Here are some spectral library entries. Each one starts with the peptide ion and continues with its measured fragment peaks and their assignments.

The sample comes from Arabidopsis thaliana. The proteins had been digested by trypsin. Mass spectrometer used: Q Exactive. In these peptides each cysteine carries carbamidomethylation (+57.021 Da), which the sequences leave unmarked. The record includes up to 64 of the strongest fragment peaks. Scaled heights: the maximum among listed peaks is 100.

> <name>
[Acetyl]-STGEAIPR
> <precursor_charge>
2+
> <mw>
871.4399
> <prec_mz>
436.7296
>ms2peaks
120.082(9)
124.040(7)
129.067(6)
129.103(17)
130.087(6)
136.077(7)
141.067(9)
143.119(90)
147.114(6)
158.093(7) [y1-NH3]
159.077(9)
169.135(6)
171.114(21)
175.120(47) [y1]
187.146(6)
188.039(6)
195.077(6)
196.145(7)
197.130(7)
201.125(14)
205.066(7)
212.104(4)
213.088(12) [b2-H2O]
214.156(6)
224.104(6)
229.123(5)
233.133(7)
252.099(8)
255.146(16) [y2-NH3]
270.109(7) [b3-H2O]
272.173(36) [y2]
276.102(12)
286.141(13)
288.121(8) [b3]
315.175(5)
321.158(7)
338.184(15)
341.191(11)
347.206(16)
369.703(13)
381.142(6)
385.258(15) [y3]
397.714(8)
405.222(14)
456.296(43) [y4]
468.224(5)
476.249(28)
485.254(47)
502.303(7)
532.292(10)
542.228(6)
585.340(24) [y5]
589.334(36)
598.338(54)
608.321(15)
629.346(15)
642.362(28) [y6]
681.378(10)
686.348(6)
687.325(4)
702.422(8)
704.362(100)
738.401(12)
802.399(5)
Certainty: 99%

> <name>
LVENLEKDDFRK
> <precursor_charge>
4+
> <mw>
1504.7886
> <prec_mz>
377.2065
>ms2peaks
120.082(100) [imm(F)]
129.103(87) [y1-H2O]
130.087(15) [y1-NH3]
136.077(44)
147.113(24) [y1]
173.130(16)
175.087(9)
175.120(17)
181.062(11)
183.114(19)
185.166(62) [a2]
199.072(11)
200.140(25) [int(NL-CO)]
201.125(50) [int(VE-CO)]
213.161(11) [b2]
225.646(52) [y3++]
226.083(21) [int(EN-H2O)]
228.136(12) [int(NL)]
229.119(16) [int(VE)]
240.135(17)
244.094(21) [int(EN)]
244.166(14)
283.158(10) [y4++]
285.136(20)
287.151(11)
294.145(6)
303.216(12) [y2]
304.177(8) [int(FR)]
322.188(49)
339.168(11) [int(ENL-H2O)]
340.672(8) [y5++]
357.179(12) [int(ENL)]
396.210(8) [y6-NH3++]
404.719(20) [y6++]
437.219(10)
449.237(10)
450.286(82) [y3]
452.778(5)
455.264(13)
460.239(27) [y7-H2O++]
469.243(13) [y7++]
471.296(26)
518.758(10)
525.785(21) [y8++]
530.778(5)
531.280(5)
539.303(18)
551.295(14)
552.238(10)
565.317(30) [y4]
574.287(21) [y9-NH3++]
582.807(30) [y9++]
583.290(18)
583.800(10)
638.323(26) [y10-H2O++]
647.331(31) [y10++]
662.328(9) [y5-H2O]
680.341(66) [y5]
791.386(5)
808.440(34) [y6]
826.366(11)
844.374(10)
919.459(9) [y7-H2O]
937.479(31) [y7]
Certainty: 99%

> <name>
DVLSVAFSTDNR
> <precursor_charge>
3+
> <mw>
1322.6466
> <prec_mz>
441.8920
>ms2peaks
120.082(93) [imm(F)]
127.088(8)
129.103(9)
130.088(5)
136.076(5)
142.087(10)
143.119(6) [int(VA-CO)]
147.114(7)
155.082(3)
158.093(5) [y1-NH3]
159.114(16)
169.098(7)
171.114(5) [int(VA)]
173.130(13) [int(LS-CO)]
175.120(26) [y1]
183.114(4) [int(LS-H2O)]
183.150(8)
185.165(3) [int(VL-CO)]
187.109(100) [a2]
191.119(6)
197.130(6)
199.182(3)
201.124(12) [int(LS)]
207.114(4) [int(FS-CO)]
211.145(5)
213.161(4) [int(VL)]
215.103(25) [b2]
215.137(4)
235.107(3) [int(FS)]
239.096(4)
240.135(4) [int(SVA-H2O)]
258.146(7) [int(SVA)]
268.168(5)
272.137(12) [y2-NH3]
282.183(14)
285.194(3)
286.139(3)
289.163(61) [y2]
300.194(4) [a3]
310.215(4)
328.191(7) [b3]
346.186(3)
355.160(3)
382.249(3)
383.196(3)
397.211(15) [b4-H2O]
404.191(13) [y3]
415.223(4) [b4]
424.270(9)
425.253(16)
496.279(6) [b5-H2O]
505.239(21) [y4]
556.250(12)
574.260(4) [y5-H2O]
592.272(44) [y5]
703.318(5)
721.325(5) [y6-H2O]
739.339(22) [y6]
774.359(7)
792.374(7) [y7-H2O]
793.367(3)
810.378(18) [y7]
909.449(4) [y8]
996.481(3) [y9]
Certainty: 99%

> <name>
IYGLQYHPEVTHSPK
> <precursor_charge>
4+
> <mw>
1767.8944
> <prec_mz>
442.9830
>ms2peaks
120.082(17)
129.103(23) [y1-H2O]
130.088(14) [y1-NH3]
136.077(100) [imm(Y)]
143.119(31) [int(GL-CO)]
147.113(24) [y1]
166.062(3)
171.114(8) [int(GL)]
175.120(9)
185.129(4)
197.129(4)
199.108(2) [int(PE-CO)]
199.182(4)
215.139(14)
221.092(4) [int(YG)]
226.156(3) [y2-H2O]
227.104(3) [int(PE)]
227.178(3)
244.167(24) [y2]
246.183(11)
249.161(19) [a2]
257.161(3)
273.136(5) [int(YH-CO)]
284.105(3)
298.211(3)
299.173(4) [int(GLQ)]
301.131(16) [int(YH)]
317.218(17)
330.168(4) [int(EVT)]
331.197(8) [y3]
384.171(3)
393.226(5)
412.165(4)
418.207(14)
419.225(3)
429.186(3) [int(QYH)]
430.303(23)
447.739(4) [y8++]
504.234(3)
507.262(4) [y9-H2O++]
516.267(4) [y9++]
531.292(24)
543.388(5)
571.299(4)
575.266(4)
598.388(3)
599.296(4)
633.301(4)
644.368(12)
645.380(3)
651.310(9) [int(PEVTHS)]
653.321(10) [y11-NH3++]
668.372(3) [y6]
746.882(4) [y13++]
769.388(3)
786.411(4)
876.455(8) [y8-H2O]
894.473(41) [y8]
1031.531(4) [y9]
Certainty: 99%

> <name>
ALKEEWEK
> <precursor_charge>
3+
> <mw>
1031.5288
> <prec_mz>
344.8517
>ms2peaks
120.082(23)
129.103(100) [y1-H2O]
130.066(8) [y2-NH3++]
130.087(28) [y1-NH3]
131.119(13)
136.076(12)
143.119(35)
147.114(37) [y1]
157.134(22) [a2]
158.093(8)
159.077(7)
159.092(13) [imm(W)]
171.113(13)
173.129(25)
175.120(51)
183.113(3)
183.150(6)
185.130(5) [b2]
185.165(6)
186.124(3)
189.088(3)
201.124(20)
225.124(3)
227.066(5)
229.117(9)
231.098(3)
234.146(14)
239.082(8)
240.136(10)
242.151(5)
258.146(17) [y2-H2O]
260.199(3)
276.156(9) [y2]
288.204(5)
299.181(3)
310.187(3)
316.132(5)
317.195(8)
328.200(3)
362.026(5)
371.229(3) [int(LKE)]
401.289(6)
410.223(5)
416.198(13) [y6-NH3++]
424.713(11) [y6++]
444.287(5)
445.285(13)
458.311(3)
462.236(10) [y3]
488.309(7)
500.275(3) [int(LKEE)]
517.312(48)
530.331(12)
573.266(5) [y4-H2O]
575.317(3)
576.298(6)
578.307(8)
591.280(5) [y4]
617.366(10)
684.302(6)
702.316(11) [y5-H2O]
720.324(25) [y5]
721.317(9)
848.423(9) [y6]
Certainty: 99%